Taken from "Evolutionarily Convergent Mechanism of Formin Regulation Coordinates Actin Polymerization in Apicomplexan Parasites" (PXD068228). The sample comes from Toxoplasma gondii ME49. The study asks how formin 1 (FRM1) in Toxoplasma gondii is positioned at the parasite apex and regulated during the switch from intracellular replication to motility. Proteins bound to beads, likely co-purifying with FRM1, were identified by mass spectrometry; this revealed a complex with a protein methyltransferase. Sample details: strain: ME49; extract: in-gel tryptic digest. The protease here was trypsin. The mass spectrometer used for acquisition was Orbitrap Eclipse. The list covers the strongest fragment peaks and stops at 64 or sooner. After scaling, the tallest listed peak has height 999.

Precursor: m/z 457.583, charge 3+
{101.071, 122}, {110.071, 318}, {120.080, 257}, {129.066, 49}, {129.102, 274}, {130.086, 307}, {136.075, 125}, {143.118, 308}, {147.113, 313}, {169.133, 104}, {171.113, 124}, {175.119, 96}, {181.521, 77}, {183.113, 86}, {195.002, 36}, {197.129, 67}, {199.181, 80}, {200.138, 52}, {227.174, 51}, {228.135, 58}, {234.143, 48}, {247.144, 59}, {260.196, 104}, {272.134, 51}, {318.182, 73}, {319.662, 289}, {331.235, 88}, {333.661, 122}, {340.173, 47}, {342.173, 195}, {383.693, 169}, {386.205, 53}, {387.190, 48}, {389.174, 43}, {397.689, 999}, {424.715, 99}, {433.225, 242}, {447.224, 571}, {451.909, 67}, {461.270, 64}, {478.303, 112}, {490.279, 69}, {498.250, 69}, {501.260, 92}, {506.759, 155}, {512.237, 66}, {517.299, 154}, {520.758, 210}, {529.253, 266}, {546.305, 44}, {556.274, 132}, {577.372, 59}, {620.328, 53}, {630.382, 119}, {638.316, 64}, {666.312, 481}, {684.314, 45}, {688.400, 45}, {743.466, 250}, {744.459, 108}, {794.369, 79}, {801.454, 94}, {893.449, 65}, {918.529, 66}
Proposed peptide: DRWAHQVFALK
Posterior probability: 0.99
Also possible: none found
Theoretical neutral mass: 1369.7255 Da | Intensity explained: 59% | Cleavages seen: 8 of 10 | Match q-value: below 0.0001 | From protein: Longevity-assurance protein (LAG1) domain-containing protein (TGME49_283710, A0A125YW34) | Organism: Toxoplasma gondii | Stretches of unproven order: D1-R2, W3-A4
Peaks accounted for:
{101.071, 122} imm Q, {110.071, 318} imm H, {120.080, 257} imm F, {129.066, 49} ?, {129.102, 274} y1-H2O, {130.086, 307} y1-NH3, {136.075, 125} ?, {143.118, 308} ?, {147.113, 313} y1, {169.133, 104} ?, {171.113, 124} ?, {175.119, 96} ?, {181.521, 77} ?, {183.113, 86} ?, {195.002, 36} ?, {197.129, 67} ?, {199.181, 80} ?, {200.138, 52} int QV-CO, {227.174, 51} ?, {228.135, 58} int QV, {234.143, 48} ?, {247.144, 59} int VF, {260.196, 104} y2, {272.134, 51} b2, {318.182, 73} int VFA, {319.662, 289} ?, {331.235, 88} y3, {333.661, 122} b5++, {340.173, 47} ?, {342.173, 195} ?, {383.693, 169} ?, {386.205, 53} ?, {387.190, 48} ?, {389.174, 43} b6-NH3++, {397.689, 999} b6++, {424.715, 99} ?, {433.225, 242} ?, {447.224, 571} b7++, {451.909, 67} p-NH3+++, {461.270, 64} ?, {478.303, 112} y4, {490.279, 69} ?, {498.250, 69} ?, {501.260, 92} a4, {506.759, 155} ?, {512.237, 66} ?, {517.299, 154} ?, {520.758, 210} b8++, {529.253, 266} b4, {546.305, 44} ?, {556.274, 132} b9++, {577.372, 59} y5, {620.328, 53} ?, {630.382, 119} ?, {638.316, 64} a5, {666.312, 481} b5, {684.314, 45} ?, {688.400, 45} y6-NH3, {743.466, 250} ?, {744.459, 108} ?, {794.369, 79} b6, {801.454, 94} ?, {893.449, 65} ?, {918.529, 66} ?